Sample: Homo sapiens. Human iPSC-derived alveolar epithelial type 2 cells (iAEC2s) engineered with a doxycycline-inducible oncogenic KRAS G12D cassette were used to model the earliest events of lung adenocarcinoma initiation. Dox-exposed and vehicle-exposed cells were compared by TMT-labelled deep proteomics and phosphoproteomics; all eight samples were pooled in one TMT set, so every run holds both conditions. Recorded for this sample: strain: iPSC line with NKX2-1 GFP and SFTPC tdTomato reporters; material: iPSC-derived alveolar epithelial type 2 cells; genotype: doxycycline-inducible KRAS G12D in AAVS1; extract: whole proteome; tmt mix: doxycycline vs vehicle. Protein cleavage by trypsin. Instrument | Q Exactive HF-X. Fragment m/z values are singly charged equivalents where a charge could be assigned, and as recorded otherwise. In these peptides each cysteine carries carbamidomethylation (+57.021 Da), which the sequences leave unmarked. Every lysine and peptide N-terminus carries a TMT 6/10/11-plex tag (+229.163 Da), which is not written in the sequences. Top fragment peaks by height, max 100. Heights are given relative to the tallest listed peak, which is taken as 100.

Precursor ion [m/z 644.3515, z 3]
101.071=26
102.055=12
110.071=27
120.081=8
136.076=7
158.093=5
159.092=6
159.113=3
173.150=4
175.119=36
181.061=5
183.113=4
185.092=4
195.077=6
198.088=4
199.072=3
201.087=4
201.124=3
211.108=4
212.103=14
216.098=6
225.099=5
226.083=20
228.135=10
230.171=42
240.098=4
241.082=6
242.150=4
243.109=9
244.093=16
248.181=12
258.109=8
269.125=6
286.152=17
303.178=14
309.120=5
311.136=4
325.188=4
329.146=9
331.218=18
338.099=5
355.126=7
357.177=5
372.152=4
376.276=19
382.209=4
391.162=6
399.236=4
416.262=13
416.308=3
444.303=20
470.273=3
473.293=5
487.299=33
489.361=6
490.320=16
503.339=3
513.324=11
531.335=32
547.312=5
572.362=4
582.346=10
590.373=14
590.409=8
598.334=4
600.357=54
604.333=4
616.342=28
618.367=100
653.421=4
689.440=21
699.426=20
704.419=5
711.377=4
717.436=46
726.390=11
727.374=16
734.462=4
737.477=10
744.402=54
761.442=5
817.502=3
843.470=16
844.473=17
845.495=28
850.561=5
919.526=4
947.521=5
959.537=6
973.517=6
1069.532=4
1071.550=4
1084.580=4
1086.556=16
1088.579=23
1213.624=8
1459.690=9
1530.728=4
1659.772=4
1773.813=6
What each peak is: 175.119 -> y1 +R | 303.178 -> y2 +Q | 416.262 -> y3 +L | 487.299 -> y4 +A | 616.342 -> y5 +E | 744.402 -> y6 +Q | 843.470 -> y7 +V | 1086.556 -> y9 +NE | 331.218 -> b1 +T | 444.303 -> b2 +L | 531.335 -> b3 +S | 618.367 -> b4 +S | 717.436 -> b5 +V | 845.495 -> b6 +Q | 959.537 -> b7 +N | 1088.579 -> b8 +E | 158.093 -> y1-NH3 | 286.152 -> y2-NH3 | 399.236 -> y3-NH3 | 470.273 -> y4-NH3 | 598.334 -> y5-H2O | 726.390 -> y6-H2O | 727.374 -> y6-NH3 | 1069.532 -> y9-NH3 | 513.324 -> b3-H2O | 600.357 -> b4-H2O | 699.426 -> b5-H2O | 1071.550 -> b8-NH3 | 416.308 -> a2 | 503.339 -> a3 | 590.373 -> a4 | 689.440 -> a5 | 817.502 -> a6 | 183.113 -> internal-LS-H2O | 201.087 -> internal-EA | 201.124 -> internal-LS | 216.098 -> internal-NE-CO | 226.083 -> internal-NE-H2O | 228.135 -> internal-VQ | 240.098 -> internal-QE-H2O | 242.150 -> internal-LQ | 243.109 -> internal-QN | 244.093 -> internal-NE | 258.109 -> internal-QE | 311.136 -> internal-QEA-H2O | 329.146 -> internal-QEA | 357.177 -> internal-EVQ | 372.152 -> internal-QNE | 101.071 -> immonium Q | 102.055 -> immonium E | 230.171 -> tag ion | 844.473 -> y7 isotope
Candidates, best first:
  TLSSVQNEVQEALQR	99%
Chemical formula: C78[13C]4H140N23[15N]O29
Monoisotopic mass: 1930.0323 Da
Error: +0.2 ppm
Backbone bonds with an ion: 14 of 14
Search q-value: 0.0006
Protein: Nucleoprotein TPR (TPR, P12270)
Residues: 1039-1053
Order taken from the database: none